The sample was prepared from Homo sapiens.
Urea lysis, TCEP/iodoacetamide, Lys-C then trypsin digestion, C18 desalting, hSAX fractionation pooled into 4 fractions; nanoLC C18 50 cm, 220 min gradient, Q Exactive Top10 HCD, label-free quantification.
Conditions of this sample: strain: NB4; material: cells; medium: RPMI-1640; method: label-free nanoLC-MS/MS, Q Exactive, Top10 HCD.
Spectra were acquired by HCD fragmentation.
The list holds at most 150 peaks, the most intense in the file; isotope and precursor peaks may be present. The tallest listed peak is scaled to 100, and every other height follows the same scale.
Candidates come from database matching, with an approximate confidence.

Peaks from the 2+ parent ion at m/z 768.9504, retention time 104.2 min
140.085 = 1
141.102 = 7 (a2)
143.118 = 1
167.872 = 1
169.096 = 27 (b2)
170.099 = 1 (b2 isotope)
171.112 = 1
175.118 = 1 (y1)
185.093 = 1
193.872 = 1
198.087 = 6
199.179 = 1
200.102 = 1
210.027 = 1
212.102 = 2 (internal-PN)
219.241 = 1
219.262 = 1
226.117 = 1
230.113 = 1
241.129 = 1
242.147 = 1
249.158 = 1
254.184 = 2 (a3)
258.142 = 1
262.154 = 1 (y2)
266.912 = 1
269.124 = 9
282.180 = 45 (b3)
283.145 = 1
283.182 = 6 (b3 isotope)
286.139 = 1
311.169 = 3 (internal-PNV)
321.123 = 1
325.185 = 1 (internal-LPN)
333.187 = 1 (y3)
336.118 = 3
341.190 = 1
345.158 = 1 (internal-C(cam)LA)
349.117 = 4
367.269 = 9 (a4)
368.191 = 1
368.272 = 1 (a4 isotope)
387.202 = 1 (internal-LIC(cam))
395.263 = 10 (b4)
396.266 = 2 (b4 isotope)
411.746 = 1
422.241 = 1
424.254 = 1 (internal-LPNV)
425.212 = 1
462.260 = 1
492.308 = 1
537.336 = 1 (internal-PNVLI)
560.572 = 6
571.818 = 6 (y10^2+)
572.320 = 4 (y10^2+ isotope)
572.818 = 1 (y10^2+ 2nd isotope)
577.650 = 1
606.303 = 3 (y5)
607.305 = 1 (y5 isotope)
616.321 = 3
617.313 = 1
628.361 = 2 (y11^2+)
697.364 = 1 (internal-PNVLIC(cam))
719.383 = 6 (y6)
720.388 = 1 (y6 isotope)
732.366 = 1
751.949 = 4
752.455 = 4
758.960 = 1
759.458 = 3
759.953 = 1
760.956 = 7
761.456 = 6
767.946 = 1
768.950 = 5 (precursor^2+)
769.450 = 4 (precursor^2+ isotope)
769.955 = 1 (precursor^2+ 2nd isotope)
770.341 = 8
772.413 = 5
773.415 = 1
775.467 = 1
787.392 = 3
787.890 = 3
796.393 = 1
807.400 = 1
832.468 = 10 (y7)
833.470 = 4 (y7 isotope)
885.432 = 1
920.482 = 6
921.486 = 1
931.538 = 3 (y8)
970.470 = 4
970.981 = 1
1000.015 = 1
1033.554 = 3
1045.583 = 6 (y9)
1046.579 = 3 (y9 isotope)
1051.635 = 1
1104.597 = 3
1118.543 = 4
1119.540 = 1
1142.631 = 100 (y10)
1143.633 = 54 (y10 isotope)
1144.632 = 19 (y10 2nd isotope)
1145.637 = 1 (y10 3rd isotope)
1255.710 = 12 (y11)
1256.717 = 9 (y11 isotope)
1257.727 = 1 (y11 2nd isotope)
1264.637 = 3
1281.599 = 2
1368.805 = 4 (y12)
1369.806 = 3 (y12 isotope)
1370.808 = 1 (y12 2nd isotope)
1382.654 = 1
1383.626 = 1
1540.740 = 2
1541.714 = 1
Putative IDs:
1. PAILPNVLIC(cam)LASR, 99%
Precursor error: +0.3 ppm
Intensity explained: 73%
Bonds covered: 11 of 13
Protein match: Schlafen family member 11 (SLFN11, Q7Z7L1)
Organism: Homo sapiens
Precursor neutral mass: 1535.886 Da
Residues the ladder does not order: P1-A2, C10-L11